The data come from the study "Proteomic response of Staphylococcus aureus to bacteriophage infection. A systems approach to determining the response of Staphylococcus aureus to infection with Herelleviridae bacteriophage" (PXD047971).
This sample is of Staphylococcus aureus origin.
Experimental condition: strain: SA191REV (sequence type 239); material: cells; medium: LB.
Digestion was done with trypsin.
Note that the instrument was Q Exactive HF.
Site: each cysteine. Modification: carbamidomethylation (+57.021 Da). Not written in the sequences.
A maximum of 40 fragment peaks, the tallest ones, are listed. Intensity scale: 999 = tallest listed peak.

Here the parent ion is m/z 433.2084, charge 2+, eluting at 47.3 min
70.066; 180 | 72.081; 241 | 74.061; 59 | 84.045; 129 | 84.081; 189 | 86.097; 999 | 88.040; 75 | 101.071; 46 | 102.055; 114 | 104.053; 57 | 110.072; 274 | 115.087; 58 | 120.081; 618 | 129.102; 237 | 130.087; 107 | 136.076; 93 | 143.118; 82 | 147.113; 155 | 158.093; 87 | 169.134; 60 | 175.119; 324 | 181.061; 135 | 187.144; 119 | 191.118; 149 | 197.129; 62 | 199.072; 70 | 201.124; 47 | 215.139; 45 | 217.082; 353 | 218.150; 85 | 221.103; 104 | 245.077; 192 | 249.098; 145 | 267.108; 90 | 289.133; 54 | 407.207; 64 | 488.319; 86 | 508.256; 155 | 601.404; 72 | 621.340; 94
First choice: DELTTMR
P(correct): 0.99
PTMs: none
Elemental formula: C34H60N10O14S
Monoisotopic mass: 864.4011 Da
Mass error: +1.3 ppm
Matched intensity: 44%
Bond coverage: 4 of 6
Neutral mass: 864.402 Da
Order not shown by the fragments: D1-E2, T5-M6
Explained peaks:
175.119  y1
407.207  y3
508.256  y4
621.340  y5
245.077  b2
158.093  y1-NH3
289.133  y2-NH3
88.040  a1
217.082  a2
74.061  immonium T
84.045  immonium E-H2O
86.097  immonium L/I
102.055  immonium E
104.053  immonium M